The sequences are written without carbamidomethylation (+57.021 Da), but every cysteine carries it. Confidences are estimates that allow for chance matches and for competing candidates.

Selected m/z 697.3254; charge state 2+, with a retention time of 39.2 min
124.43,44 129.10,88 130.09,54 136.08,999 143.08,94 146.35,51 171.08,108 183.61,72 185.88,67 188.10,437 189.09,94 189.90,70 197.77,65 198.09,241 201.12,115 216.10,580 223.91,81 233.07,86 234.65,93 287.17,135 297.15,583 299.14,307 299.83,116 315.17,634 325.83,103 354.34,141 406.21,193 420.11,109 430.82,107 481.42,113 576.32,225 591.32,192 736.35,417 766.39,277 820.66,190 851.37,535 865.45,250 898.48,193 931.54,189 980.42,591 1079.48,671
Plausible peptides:
1) NTVVEN(deam)CGLGMAK: 99%
Modified residues: deamidation on N6 | Precursor error: -1.1 ppm | Intensity explained: 57% | Bonds covered: 7 of 12
Annotation: y10 at 1079.48 | b3 at 315.17 | y9 at 980.42 | b3-H2O at 297.15 | b2 at 216.10 | y8 at 851.37 | a2 at 188.10 | y7 at 736.35 | b2-H2O at 198.09 | y6 at 576.32 | y4 at 406.21 | a3 at 287.17 | y2-NH3 at 201.12 | y1-H2O at 129.10 | y1-NH3 at 130.09

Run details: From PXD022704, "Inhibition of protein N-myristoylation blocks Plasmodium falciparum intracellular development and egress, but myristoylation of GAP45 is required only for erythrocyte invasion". Taxonomy: Plasmodium falciparum 3D7. The sample: strain: 3D7; material: schizont-stage parasites (saponin-lysed infected erythrocytes); treatment: vehicle (DMSO); time: 11 hours labelling, 34 to 45 hours post-invasion; medium: RPMI 1640 with Albumax II; extract: YnMyr-labelled proteins, neutravidin enriched. Peptides were produced with trypsin as the protease. The instrument was Q Exactive.